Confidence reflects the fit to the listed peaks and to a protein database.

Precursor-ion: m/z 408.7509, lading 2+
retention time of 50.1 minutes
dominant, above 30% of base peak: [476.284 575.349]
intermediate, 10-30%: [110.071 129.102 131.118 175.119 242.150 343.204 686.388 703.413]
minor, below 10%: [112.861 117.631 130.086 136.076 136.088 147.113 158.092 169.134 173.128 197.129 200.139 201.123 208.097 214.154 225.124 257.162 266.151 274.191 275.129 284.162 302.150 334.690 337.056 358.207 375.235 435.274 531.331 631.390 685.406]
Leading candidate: LQVTTVR
Confidence in the match: almost certain
Could also be: none
Modified residues: none
Chemical formula: C35H65N11O11
Calculated mass: 815.4865 Da
Explained intensity: 63%
Backbone bonds with an ion: 6 of 6
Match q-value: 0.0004
From protein: SRP-independent targeting protein 3 (PHO88, P38264)
Protein's organism: Saccharomyces cerevisiae
Precursor neutral mass: 815.487 Da
Residues whose order the peaks leave open: none
What each peak is:
* 158.09 = y1-NH3
* 173.13 = internal-VT-CO
* 175.12 = y1
* 201.12 = internal-VT
* 214.15 = a2
* 225.12 = b2-NH3
* 242.15 = b2
* 257.16 = y2-NH3
* 274.19 = y2
* 343.20 = y6-H2O++
* 358.21 = y3-NH3
* 375.24 = y3
* 476.28 = y4
* 575.35 = y5
* 685.41 = y6-H2O
* 686.39 = y6-NH3
* 703.41 = y6

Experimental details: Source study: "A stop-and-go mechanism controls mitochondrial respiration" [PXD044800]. Origin (species): Saccharomyces cerevisiae. Sample conditions: material: mitochondria. Peptides were generated by digestion with trypsin. Data acquired on Orbitrap Exploris 480.